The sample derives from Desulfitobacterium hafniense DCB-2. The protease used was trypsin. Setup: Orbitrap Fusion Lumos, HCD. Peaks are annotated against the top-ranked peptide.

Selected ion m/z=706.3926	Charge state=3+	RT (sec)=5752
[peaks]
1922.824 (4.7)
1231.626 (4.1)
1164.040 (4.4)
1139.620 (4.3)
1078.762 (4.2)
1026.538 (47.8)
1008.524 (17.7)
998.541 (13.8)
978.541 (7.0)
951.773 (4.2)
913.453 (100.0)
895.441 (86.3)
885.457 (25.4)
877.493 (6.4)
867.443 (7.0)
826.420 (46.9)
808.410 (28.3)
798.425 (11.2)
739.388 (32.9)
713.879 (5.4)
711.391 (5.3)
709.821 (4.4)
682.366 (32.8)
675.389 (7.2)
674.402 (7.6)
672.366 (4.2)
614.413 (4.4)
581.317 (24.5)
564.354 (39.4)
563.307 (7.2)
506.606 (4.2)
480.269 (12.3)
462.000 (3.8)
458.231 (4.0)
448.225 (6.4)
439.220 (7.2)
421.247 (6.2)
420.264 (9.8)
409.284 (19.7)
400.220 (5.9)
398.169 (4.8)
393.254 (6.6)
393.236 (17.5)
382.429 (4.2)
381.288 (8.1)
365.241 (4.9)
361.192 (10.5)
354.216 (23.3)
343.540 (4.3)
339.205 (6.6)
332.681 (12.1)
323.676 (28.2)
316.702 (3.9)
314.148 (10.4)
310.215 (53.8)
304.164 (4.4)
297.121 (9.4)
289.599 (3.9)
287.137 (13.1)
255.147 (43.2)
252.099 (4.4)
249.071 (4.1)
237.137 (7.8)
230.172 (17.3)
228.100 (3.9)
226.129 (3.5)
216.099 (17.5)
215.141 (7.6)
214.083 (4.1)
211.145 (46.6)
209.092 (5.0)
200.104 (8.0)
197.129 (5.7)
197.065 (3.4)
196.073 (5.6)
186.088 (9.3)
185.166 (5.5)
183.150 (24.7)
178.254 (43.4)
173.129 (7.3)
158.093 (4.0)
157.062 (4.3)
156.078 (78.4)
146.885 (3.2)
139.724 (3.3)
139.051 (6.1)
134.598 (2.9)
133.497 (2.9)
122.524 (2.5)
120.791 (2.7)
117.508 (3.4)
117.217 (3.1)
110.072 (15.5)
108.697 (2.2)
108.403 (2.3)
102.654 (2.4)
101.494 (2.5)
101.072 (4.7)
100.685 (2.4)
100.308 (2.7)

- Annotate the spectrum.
  156.078 [y1]; 255.147 [y2]; 354.216 [y3]; 564.354 [y5]; 877.493 [y8]; 978.541 [y9]; 393.236 [b1]; 480.269 [b2]; 581.317 [b3]; 682.366 [b4]; 739.388 [b5]; 826.420 [b6]; 913.453 [b7]; 1026.538 [b8]; 1139.620 [b9]; 237.137 [y2-H2O]; 675.389 [y6-NH3]; 563.307 [b3-H2O]; 808.410 [b6-H2O]; 895.441 [b7-H2O]; 1008.524 [b8-H2O]; 365.241 [a1]; 711.391 [a5]; 798.425 [a6]; 885.457 [a7]; 998.541 [a8]; 158.093 [NA-CO internal]; 183.150 [PL-CO internal]; 186.088 [NA internal]; 197.129 [LT-H2O internal]; 200.104 [AQ internal]; 211.145 [PL internal]; 215.141 [LT internal]; 216.099 [TN internal]; 287.137 [TNA internal]; 310.215 [PLV internal]; 314.148 [NAQ internal]; 339.205 [QPL internal]; 400.220 [LTNA internal]; 409.284 [PLVV internal]; 101.072 [immonium Q]; 110.072 [immonium H]; 230.172 [intact tag]

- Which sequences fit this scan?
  {"(tmt)-YSTTGSSLLTNAQPLVVH": 0.99}

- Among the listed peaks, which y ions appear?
  y1, y2, y3, y5, y8 and y9.

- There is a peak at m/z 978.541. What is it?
  Ion: y9. m/z: 978.541. Corresponds to the last 9 residues (TNAQPLVVH), charge 1+.

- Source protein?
  Amidophosphoribosyltransferase (purF, B8FP02), residues 88 to 105.